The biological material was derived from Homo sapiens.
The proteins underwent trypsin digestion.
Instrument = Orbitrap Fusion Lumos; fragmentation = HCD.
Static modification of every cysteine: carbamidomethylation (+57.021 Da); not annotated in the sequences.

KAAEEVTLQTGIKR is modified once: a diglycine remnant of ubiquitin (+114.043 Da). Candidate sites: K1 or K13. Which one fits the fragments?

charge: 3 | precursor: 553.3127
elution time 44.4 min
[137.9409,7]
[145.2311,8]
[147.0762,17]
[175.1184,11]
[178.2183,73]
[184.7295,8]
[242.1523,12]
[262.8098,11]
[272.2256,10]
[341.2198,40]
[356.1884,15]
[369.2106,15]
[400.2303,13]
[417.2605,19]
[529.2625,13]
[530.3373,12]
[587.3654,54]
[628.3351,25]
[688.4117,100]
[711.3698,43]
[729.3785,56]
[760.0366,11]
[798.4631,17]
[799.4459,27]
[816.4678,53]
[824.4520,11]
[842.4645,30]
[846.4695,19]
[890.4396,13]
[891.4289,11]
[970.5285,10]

It sits on K13: KAAEEVTLQTGIK(gg)R. K13 accounts for y4 at 587.3654, y5 at 688.4117 and b7 at 729.3785, which K1 cannot do.

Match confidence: very strong, 99%
Fragment assignments: y1 = 175.1184 | int(LQ) = 242.1523 | b7-H2O++ = 356.1884 | y2-NH3 = 400.2303 | y2 = 417.2605 | b5 = 529.2625 | y3 = 530.3373 | y4 = 587.3654 | b6 = 628.3351 | y5 = 688.4117 | b7-H2O = 711.3698 | b7 = 729.3785 | y6-H2O = 798.4631 | y6-NH3 = 799.4459 | y6 = 816.4678 | b8-H2O = 824.4520 | b8 = 842.4645 | b9 = 970.5285